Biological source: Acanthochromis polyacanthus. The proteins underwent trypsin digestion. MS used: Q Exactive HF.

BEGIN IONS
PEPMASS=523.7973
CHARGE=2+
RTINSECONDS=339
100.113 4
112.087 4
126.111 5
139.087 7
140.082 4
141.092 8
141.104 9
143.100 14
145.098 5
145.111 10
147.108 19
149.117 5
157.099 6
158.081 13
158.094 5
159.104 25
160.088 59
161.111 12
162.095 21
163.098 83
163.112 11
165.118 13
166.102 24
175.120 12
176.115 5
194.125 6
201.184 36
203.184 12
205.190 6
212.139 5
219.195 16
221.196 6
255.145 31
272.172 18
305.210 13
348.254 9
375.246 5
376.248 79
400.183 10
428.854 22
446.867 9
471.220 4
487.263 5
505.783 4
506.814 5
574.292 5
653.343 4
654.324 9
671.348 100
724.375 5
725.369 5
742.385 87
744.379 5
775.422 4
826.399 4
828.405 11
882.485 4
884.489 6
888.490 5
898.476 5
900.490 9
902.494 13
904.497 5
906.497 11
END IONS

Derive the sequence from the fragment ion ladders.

The precursor is at m/z 523.7973, its charge is 2+, and its neutral mass is 1045.580 Da.

y ladder, read from the C-terminal end, beginning with water plus a proton (19.018):
y1 175.120: +156.102 = R
y2 272.172: +97.052 = P
y4 487.263: +215.091 = maybe N + T, or Q + S; order not shown
y5 574.292: +87.029 = S
y6 671.348: +97.056 = P
From the last y ion to the intact peptide (MH+): 375.24 = A with the terminal +304.21

The b series goes from the N-terminus, and its starting value is a proton (1.007):
b1 376.248: +375.241 = A with the terminal +304.21
b? 775.422: +399.174 = an unresolved gap
The gap from the last b ion to the whole peptide (MH+, less water) is 253.15, which corresponds to maybe P + R; order not shown

So far the sequence reads (itraq8)-APS<gap 215.091>PR, with masses in place of the unread parts.

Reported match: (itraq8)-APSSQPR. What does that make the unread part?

- SQ: calculated 215.091, observed 215.091
Total: 1045.582 Da calculated, 1045.580 Da from the precursor.

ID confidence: high
Peak identities:
671.348,y6
376.248,b1
255.145,y2-NH3
272.172,y2
175.120,y1
400.183,internal PSSQ
348.254,a1
654.324,y6-NH3
574.292,y5
487.263,y4
158.094,y1-NH3
775.422,b5
112.087,imm(R-NH3)
653.343,y6-H2O